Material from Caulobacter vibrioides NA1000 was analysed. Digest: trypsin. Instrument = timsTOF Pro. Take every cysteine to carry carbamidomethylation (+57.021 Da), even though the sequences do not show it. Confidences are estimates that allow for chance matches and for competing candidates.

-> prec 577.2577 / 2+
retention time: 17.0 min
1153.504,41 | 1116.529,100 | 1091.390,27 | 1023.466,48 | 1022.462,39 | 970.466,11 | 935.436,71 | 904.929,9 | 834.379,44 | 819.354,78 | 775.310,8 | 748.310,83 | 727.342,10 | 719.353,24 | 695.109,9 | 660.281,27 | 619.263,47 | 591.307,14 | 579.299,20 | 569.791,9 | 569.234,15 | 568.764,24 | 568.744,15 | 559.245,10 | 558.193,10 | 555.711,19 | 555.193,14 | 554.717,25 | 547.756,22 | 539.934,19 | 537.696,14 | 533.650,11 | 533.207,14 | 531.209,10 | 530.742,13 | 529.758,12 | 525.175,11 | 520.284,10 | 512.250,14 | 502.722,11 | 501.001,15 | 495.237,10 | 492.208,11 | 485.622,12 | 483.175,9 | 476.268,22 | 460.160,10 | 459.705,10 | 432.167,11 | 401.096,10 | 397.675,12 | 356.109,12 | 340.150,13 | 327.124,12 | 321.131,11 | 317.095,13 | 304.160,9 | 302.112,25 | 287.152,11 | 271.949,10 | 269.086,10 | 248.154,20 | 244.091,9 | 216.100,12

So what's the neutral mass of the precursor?
1152.501 Da, i.e. (m/z − 1.00728) × 2.

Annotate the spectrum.
476.268	y4
591.307	y5
719.353	y6
834.379	y7
935.436	y8
1022.462	y9
287.152	y5-H2O(2+)
459.705	y8-NH3(2+)
502.722	y9-H2O(2+)
302.112	b3-H2O
568.744	parent-NH3(2+)
1153.504	parent
432.167	internal-STDQ
1023.466	y9+i

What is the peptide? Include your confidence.
1. MSTDQDLDTK, 99%

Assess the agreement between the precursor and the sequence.
The calculated m/z equals 577.2557; accordingly, the error equals +3.4 ppm.